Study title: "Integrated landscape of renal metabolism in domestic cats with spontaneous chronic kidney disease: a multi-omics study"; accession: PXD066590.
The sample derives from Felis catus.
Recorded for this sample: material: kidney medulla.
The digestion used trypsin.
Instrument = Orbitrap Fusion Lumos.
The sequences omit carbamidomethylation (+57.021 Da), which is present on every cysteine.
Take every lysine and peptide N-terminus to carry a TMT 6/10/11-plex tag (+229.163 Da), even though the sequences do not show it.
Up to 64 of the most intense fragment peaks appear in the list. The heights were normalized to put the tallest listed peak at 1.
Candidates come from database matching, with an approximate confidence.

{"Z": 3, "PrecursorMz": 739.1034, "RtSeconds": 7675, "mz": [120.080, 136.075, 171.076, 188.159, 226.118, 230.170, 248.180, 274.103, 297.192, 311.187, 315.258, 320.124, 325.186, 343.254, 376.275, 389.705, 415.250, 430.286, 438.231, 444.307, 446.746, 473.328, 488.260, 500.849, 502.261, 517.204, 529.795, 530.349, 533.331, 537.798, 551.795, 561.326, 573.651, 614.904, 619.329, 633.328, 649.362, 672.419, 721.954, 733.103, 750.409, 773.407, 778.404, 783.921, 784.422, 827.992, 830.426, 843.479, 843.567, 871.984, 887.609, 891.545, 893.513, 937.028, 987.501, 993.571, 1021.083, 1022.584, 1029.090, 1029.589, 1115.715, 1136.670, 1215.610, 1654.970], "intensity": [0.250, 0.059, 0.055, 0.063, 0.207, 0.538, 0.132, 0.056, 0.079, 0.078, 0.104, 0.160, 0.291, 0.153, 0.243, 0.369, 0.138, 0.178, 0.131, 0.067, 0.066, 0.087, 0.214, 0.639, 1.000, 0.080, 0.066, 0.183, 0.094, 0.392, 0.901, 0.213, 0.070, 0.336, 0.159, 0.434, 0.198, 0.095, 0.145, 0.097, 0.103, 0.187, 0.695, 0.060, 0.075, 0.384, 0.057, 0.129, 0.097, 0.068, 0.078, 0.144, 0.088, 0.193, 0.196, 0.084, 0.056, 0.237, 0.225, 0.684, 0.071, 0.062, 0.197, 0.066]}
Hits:
1) ISMPDVDLDLKGPK (prob. 99%)
Modified residues: only the fixed ones
Molecular formula: C91[13C]12H174N19[15N]3O28S
Calculated mass: 2214.2902 Da
Share of listed intensity explained: 37%
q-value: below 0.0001
Order taken from the database: P4-D5
What each peak is: 376.275 y1, 473.328 y2, 530.349 y3, 887.609 y4, 444.307 y4²⁺, 500.849 y5²⁺, 1115.715 y6, 614.904 y7²⁺, 672.419 y8²⁺, 721.954 y9²⁺, 1654.970 y11, 827.992 y11²⁺, 893.513 y12²⁺, 937.028 y13²⁺, 343.254 b1, 430.286 b2, 561.326 b3, 773.407 b5, 987.501 b7, 1215.610 b9, 843.479 b11²⁺, 871.984 b12²⁺, 315.258 a1, 533.331 a3, 733.103 prec-H2O³⁺, 230.170 tag ion